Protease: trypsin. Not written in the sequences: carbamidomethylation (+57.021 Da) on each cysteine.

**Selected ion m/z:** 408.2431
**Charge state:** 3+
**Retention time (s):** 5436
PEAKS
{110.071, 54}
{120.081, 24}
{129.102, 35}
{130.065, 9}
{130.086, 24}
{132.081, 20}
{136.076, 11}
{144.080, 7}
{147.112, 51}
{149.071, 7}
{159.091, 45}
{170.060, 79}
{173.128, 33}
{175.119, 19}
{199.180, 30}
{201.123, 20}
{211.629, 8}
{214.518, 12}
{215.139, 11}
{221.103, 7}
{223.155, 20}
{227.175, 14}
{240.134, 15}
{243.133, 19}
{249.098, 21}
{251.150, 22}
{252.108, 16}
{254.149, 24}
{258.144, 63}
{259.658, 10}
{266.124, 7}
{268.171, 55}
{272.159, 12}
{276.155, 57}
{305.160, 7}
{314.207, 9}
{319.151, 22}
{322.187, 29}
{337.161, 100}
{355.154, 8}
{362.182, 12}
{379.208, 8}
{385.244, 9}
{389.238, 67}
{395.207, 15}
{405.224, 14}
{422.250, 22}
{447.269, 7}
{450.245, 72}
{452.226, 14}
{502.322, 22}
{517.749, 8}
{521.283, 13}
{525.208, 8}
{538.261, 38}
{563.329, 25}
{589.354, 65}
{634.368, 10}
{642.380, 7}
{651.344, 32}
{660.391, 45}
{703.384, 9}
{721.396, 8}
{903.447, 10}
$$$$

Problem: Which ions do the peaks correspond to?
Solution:
147.11,y1
276.16,y2
389.24,y3
502.32,y4
660.39,y6
337.16,b3
450.25,b4
563.33,b5
721.40,b7
129.10,y1-H2O
130.09,y1-NH3
258.14,y2-H2O
642.38,y6-H2O
322.19,y6-NH3++
319.15,b3-H2O
703.38,b7-H2O
422.25,a4
199.18,int. II-CO
215.14,int. TL
223.16,int. HI-CO
227.18,int. II
243.13,int. IE
251.15,int. HI
254.15,int. IGT-H2O
266.12,int. QH
272.16,int. IGT
379.21,int. QHI
385.24,int. IIGT
110.07,imm(H)

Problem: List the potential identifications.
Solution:
- AQHIIGTLIEK (confident)